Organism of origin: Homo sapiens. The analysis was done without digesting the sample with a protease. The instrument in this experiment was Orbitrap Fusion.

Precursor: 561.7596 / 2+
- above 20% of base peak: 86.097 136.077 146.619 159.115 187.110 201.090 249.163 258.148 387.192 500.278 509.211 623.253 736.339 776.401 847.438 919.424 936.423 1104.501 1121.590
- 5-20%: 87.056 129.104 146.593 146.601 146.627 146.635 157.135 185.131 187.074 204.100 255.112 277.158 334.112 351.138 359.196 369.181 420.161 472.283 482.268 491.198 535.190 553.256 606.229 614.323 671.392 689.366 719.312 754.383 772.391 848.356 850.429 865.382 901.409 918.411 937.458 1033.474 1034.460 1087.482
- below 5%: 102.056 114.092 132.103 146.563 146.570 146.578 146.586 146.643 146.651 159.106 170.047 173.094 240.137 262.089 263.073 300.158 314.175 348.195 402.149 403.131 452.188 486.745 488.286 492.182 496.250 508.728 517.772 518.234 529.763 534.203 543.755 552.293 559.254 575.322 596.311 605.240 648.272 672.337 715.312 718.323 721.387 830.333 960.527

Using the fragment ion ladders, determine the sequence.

Neutral precursor mass: 1121.505 Da, from m/z 561.7596 at charge 2+.

y series, C-terminal residue first, counted from water plus a proton (19.018):
y2 204.100: +185.082 = possibly A + N, or G + Q
y3 351.138: +147.038 = M(+15.99)
y4 452.188: +101.050 = T
y5 509.211: +57.023 = G
y6 623.253: +114.042 = N
y7 736.339: +113.086 = L/I
y8 865.382: +129.043 = E
y9 936.423: +71.041 = A
How far from the last y ion to MH+? 186.09 = possibly W, or S + V

b-ion ladder, read starting at the N-terminus, from a single proton (1.007):
b2 187.110: +186.103 = possibly S + V
b3 258.148: +71.038 = A
b4 387.192: +129.044 = E
b5 500.278: +113.086 = L/I
b6 614.323: +114.045 = N
b8 772.391: +158.068 = possibly A + S, or G + T
b9 919.424: +147.033 = M(+15.99)
b10 1033.474: +114.050 = N
From the last b ion up to MH+ less water: 71.03 = A

That gives {186.103}AELNGTM(+15.99)NA; these steps do not settle the rest. Leu and Ile weigh the same, so both are written L.

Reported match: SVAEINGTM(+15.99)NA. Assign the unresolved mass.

SV weighs 186.100, for the gap of 186.103.
Whole peptide: calculated 1121.502 Da, measured 1121.505.

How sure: near certain, 99%
Peak identities:
ion	m/z
y2	204.10
y3	351.14
y4	452.19
y5	509.21
y6	623.25
y7	736.34
y8	865.38
y9	936.42
b2	187.11
b3	258.15
b4	387.19
b5	500.28
b6	614.32
b8	772.39
b9	919.42
b10	1033.47
y2-NH3	187.07
y3-NH3	334.11
y5-H2O	491.20
y5-NH3	492.18
y6-CH4SO	559.25
y6-H2O	605.24
y6-NH3	606.23
y7-CH4SO	672.34
y7-H2O	718.32
y7-NH3	719.31
y8-NH3	848.36
y9-H2O	918.41
b3-H2O	240.14
b4-H2O	369.18
b5-H2O	482.27
b6-H2O	596.31
b8-H2O	754.38
a2	159.12
a4	359.20
a5	472.28
p-CH4SO^2	529.76
p-NH3^2	553.26
internal AE-CO	173.09
internal AE	201.09
internal M(+15.99)N	262.09
internal VAE	300.16
internal AEI	314.18
internal NGTM(+15.99)	420.16
immonium L/I	86.10
immonium N	87.06
immonium E	102.06
Probably mixed in: YLASNSIREA, 2+, precursor 562.29. Ions: b2 277.16, b3 348.20, y4 488.29, y5 575.32, y6 689.37, y7 776.40, y8 847.44, y9 960.53